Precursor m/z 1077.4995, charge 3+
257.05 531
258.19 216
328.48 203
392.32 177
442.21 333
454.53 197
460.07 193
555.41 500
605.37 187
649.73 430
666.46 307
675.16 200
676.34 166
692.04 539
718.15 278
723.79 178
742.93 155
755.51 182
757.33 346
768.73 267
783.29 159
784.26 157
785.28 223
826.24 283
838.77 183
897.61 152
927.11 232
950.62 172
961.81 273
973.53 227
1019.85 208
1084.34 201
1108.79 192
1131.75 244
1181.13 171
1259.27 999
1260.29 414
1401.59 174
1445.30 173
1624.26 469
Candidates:
1. [+43.0058]-AAAANLC[+57.0215]PGDVILAIDGFGTESMTHADAQDR | 40%
2. something else | 60%
Precursor neutral mass: 3229.477 Da
Fragment ions:
257.05 531 b3
258.19 216 ?
328.48 203 ?
392.32 177 ?
442.21 333 b5
454.53 197 ?
460.07 193 ?
555.41 500 b6
605.37 187 ?
649.73 430 ?
666.46 307 ?
675.16 200 y6
676.34 166 ?
692.04 539 ?
718.15 278 ?
723.79 178 ?
742.93 155 ?
755.51 182 ?
757.33 346 ?
768.73 267 ?
783.29 159 y14++
784.26 157 ?
785.28 223 ?
826.24 283 ?
838.77 183 ?
897.61 152 ?
927.11 232 ?
950.62 172 ?
961.81 273 y18++
973.53 227 ?
1019.85 208 ?
1084.34 201 ?
1108.79 192 ?
1131.75 244 ?
1181.13 171 ?
1259.27 999 ?
1260.29 414 ?
1401.59 174 y13-NH3
1445.30 173 ?
1624.26 469 ?

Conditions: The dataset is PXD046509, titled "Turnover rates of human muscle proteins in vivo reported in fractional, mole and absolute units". Species: Homo sapiens. Muscle homogenised in Triton buffer, soluble fraction FASP trypsin digested, spiked with yeast ADH1; nanoLC C18 90 min gradient, data-dependent HCD MS/MS on Orbitrap Fusion. Conditions of this sample: material: vastus lateralis muscle; clinical group: healthy, physically active; treatment: daily deuterium oxide (D2O) intake; time: day 8 of D2O intake. Cleavage enzyme: trypsin. Run on Q Exactive HF, fragmented with HCD. Expect fragment mass errors of up to 0.5 m/z.